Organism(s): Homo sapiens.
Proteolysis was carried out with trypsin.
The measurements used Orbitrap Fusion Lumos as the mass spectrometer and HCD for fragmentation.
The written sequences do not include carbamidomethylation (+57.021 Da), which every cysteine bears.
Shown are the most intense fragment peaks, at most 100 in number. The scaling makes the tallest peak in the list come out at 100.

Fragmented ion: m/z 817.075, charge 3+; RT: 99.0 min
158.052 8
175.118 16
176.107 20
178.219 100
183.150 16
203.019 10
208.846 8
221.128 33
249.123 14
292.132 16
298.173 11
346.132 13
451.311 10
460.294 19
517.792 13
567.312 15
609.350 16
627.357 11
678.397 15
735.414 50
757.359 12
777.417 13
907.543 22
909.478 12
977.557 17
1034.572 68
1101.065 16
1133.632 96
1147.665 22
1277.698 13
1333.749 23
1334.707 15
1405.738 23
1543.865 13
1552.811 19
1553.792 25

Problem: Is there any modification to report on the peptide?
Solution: Yes, it carries a diglycine remnant of ubiquitin on K13.

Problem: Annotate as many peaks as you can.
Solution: y1 at 175.118, y4 at 460.294, y6 at 678.397, y7 at 735.414, y8 at 977.557, y9 at 1034.572, y9++ at 517.792, y10 at 1147.665, y12 at 1405.738, y13 at 1552.811, y18++ at 1101.065, b2 at 249.123, a2 at 221.128

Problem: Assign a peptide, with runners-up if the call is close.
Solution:
1. FTDEYQLFEELGK[+114.0429]GAFSVVR (very strong)

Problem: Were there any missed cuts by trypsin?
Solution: There are none.

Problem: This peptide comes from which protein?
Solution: Calcium/calmodulin-dependent protein kinase type II subunit delta (CAMK2D, Q13557), residues 10 to 29.

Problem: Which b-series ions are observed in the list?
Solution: b2.

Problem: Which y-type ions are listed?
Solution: y1, y4, y6, y7, y8, y9, y10, y12, y13 and y18.